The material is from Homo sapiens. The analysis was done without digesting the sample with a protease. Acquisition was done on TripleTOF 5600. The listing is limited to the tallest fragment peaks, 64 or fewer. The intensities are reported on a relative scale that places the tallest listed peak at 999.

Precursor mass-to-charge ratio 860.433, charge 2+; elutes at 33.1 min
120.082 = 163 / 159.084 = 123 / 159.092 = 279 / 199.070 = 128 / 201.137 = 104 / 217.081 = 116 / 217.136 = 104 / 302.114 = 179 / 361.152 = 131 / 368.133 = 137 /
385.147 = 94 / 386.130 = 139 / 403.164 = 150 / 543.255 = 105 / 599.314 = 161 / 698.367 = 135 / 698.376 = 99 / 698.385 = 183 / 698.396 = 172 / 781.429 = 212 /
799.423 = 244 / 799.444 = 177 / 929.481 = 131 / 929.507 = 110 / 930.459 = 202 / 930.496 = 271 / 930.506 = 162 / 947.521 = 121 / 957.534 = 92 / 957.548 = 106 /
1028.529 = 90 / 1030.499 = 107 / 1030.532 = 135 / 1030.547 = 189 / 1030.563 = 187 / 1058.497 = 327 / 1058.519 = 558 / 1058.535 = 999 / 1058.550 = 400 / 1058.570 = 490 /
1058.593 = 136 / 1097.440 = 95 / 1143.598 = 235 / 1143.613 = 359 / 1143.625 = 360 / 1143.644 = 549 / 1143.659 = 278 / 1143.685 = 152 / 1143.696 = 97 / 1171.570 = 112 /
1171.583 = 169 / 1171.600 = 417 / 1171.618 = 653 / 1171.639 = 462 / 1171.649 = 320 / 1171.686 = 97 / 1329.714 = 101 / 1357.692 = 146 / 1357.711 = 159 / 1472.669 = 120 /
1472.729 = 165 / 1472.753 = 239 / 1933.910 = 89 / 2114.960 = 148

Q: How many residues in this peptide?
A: 15 amino acid residues.

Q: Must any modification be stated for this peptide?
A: No, nothing to report.

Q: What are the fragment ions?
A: b5 = 599.314, b6 = 698.385, b7 = 799.423, b8 = 930.459, b9 = 1058.535, b10 = 1171.618, b11 = 1357.692, b12 = 1472.729, b7-H2O = 781.429, a9 = 1030.532, a10 = 1143.625, a11 = 1329.714, internal TMQ = 361.152, internal WDT-H2O = 385.147, internal WDT = 403.164, internal QIWD = 543.255, imm. W = 159.092

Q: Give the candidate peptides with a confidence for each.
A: VDDRLVTMQIWDTAG
How sure: secure

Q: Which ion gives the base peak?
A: The ion b9 gives the peak at m/z 1058.535; it corresponds to the first 9 residues (VDDRLVTMQ), charge 1+.

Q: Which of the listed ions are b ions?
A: b5, b6, b7, b8, b9, b10, b11 and b12.